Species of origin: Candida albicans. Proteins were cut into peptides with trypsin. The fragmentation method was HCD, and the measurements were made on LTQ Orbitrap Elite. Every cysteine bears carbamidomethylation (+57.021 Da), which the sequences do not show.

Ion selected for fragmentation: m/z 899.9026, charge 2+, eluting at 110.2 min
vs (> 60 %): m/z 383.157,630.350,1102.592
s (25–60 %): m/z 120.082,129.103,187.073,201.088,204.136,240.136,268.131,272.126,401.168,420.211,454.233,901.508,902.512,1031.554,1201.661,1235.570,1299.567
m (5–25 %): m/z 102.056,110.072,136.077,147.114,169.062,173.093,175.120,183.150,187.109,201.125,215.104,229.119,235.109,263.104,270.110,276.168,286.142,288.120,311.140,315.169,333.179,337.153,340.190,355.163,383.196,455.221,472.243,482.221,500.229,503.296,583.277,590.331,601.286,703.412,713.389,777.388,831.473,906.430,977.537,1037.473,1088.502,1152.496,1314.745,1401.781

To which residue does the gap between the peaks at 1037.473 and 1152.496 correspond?
It works out to 115.023, which fits aspartate (D) (residue mass 115.027).

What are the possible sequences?
* EGVDVFDMEM(+15.99)PISEGK - 98%

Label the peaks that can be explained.
102.06 a1; 120.08 immonium F; 129.10 y1-H2O; 147.11 y1; 169.06 b2-H2O; 187.07 b2; 187.11 y2-NH3; 204.14 y2; 268.13 b3-H2O; 272.13 internal GVD; 286.14 b3; 315.17 y3-H2O; 333.18 y3; 383.16 b4-H2O; 401.17 b4; 420.21 y4; 630.35 y6; 713.39 y7-CH4SO; 777.39 y7; 906.43 y8; 1037.47 y9; 1088.50 y10-CH4SO; 1152.50 y10; 1235.57 y11-CH4SO; 1299.57 y11

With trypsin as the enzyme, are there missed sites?
Count: 0.

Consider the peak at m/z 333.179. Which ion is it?
m/z 333.179 is identified as y3, representing the last 3 residues (EGK), charge 1+.

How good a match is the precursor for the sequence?
By calculation the m/z is 899.8973, which means an error of +5.9 ppm.

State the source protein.
Cytochrome c oxidase subunit 4, mitochondrial (COX4, Q5ALV5), residues 79 to 94.